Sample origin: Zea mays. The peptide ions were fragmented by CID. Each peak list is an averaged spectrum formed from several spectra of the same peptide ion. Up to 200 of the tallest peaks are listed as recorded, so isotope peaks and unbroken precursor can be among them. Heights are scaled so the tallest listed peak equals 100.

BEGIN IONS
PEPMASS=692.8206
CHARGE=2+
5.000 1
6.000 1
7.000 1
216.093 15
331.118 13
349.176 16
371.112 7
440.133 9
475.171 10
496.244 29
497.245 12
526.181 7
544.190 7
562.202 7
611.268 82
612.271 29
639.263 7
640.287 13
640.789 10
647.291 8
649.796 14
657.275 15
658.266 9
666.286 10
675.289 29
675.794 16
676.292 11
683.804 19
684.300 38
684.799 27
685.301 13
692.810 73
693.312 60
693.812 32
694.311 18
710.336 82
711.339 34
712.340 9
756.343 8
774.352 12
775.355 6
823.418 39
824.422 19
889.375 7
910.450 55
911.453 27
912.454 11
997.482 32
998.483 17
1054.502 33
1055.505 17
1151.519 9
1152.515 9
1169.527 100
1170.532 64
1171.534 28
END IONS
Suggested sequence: SQN(+0.98)GSSLVDFSSR [secure]
Modifications: deamidation on N3; Molecular formula: C56H89N17O24; Share of listed intensity explained: 94%; Bonds covered: 9 of 12
Labelled peaks: 216.093 (b2); 331.118 (b3); 349.176 (y3); 371.112 (b4-NH3); 475.171 (b5); 496.244 (y4); 497.245 (y4 isotope); 544.190 (b6-H2O); 562.202 (b6); 611.268 (y5); 612.271 (y5 isotope); 640.287 (y12-H2O++); 640.789 (y12-H2O++ isotope); 647.291 (a7); 657.275 (b7-H2O); 675.289 (b7); 676.292 (b7 isotope); 683.804 (p-H2O++); 684.300 (p-NH3++); 684.799 (p-NH3++ isotope); 685.301 (p-NH3++ 2nd isotope); 692.810 (p++); 693.312 (p++ isotope); 693.812 (p++ 2nd isotope); 694.311 (p++ 3rd isotope); 710.336 (y6); 711.339 (y6 isotope); 712.340 (y6 2nd isotope); 756.343 (b8-H2O); 774.352 (b8); 775.355 (b8 isotope); 823.418 (y7); 824.422 (y7 isotope); 889.375 (b9); 910.450 (y8); 911.453 (y8 isotope); 912.454 (y8 2nd isotope); 997.482 (y9); 998.483 (y9 isotope); 1054.502 (y10); 1055.505 (y10 isotope); 1151.519 (y11-H2O); 1152.515 (y11-H2O isotope); 1169.527 (y11); 1170.532 (y11 isotope); 1171.534 (y11 2nd isotope)